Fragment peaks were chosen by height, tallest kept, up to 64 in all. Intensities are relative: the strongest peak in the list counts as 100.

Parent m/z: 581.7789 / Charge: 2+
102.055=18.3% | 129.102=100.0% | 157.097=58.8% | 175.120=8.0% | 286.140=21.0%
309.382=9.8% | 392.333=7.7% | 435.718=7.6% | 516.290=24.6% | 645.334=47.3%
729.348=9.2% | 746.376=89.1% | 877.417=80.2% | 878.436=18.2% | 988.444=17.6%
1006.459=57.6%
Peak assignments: 175.120 is y1; 516.290 is y4; 645.334 is y5; 746.376 is y6; 877.417 is y7; 1006.459 is y8; 157.097 is b2; 286.140 is b3; 988.444 is b9; 729.348 is y6-NH3; 129.102 is a2; 102.055 is E immonium
Sequences that fit:
* GVEMTENNLR (confidence 99%)
Calculated mass: 1161.5448 Da
Bond coverage: 6 of 9
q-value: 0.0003
Observed mass: 1161.543 Da
Order not shown by the fragments: G1-V2, N7-L9

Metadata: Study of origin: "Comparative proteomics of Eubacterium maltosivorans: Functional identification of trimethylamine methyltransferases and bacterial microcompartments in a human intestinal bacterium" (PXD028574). The sample originates from Eubacterium maltosivorans. Conditions of this sample: material: cells; medium: basal medium with 2.5 g/L peptone and 2.5 g/L yeast extract; treatment: carnitine; dose: 20 mM; time: late exponential phase. The proteins had been digested by trypsin. The instrument was Orbitrap Exploris 480, and the fragmentation method was HCD.